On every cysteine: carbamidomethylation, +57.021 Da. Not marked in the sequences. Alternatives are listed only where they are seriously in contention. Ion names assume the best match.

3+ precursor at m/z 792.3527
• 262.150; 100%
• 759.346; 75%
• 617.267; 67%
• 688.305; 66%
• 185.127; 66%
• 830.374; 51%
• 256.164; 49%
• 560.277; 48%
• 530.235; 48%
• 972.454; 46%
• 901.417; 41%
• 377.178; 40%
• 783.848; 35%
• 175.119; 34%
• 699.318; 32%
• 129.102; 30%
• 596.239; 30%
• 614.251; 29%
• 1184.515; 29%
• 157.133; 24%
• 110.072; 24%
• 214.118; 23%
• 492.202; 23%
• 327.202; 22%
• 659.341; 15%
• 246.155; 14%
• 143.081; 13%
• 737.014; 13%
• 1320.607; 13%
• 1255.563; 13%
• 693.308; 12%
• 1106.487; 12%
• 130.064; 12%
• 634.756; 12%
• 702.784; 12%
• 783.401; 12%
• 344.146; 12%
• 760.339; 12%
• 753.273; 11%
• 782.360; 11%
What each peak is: y1 +R(+10) 185.127, y4 +GQC 530.235, y5 +S 617.267, y6 +A 688.305, y7 +A 759.346, y8 +A 830.374, y9 +A 901.417, y10 +A 972.454, b9 614.251, b9-H2O 596.239, int(AA) 143.081, int(AAA) 214.118
Hits:
- ADGGGAGGAPASSSSSSVAAAAASGQCR(+10), probability 90%
Chemical formula: C84[13C]6H149N29[15N]4O40S; Calculated mass: 2374.0443 Da; Mass error: -3.4 ppm; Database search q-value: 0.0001; Source protein: Homeobox protein Hox-D13 (HOXD13, P35453); Position in protein: 14-41; Protein's organism: Homo sapiens; Precursor neutral mass: 2374.036 Da; Order taken from the database: A1-A9, P10-V18, G25-C27

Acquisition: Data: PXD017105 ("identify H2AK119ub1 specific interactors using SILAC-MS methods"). Sample source (organism): Homo sapiens. Experimental condition: strain: HEK293T; material: nuclear extract pull-down; extract: mononucleosome pull-down, in-gel digest; bait: H2AK119ub1 mononucleosome and unmodified H2A mononucleosome mixed. Peptides were produced with trypsin as the protease. Acquired on Q Exactive with HCD.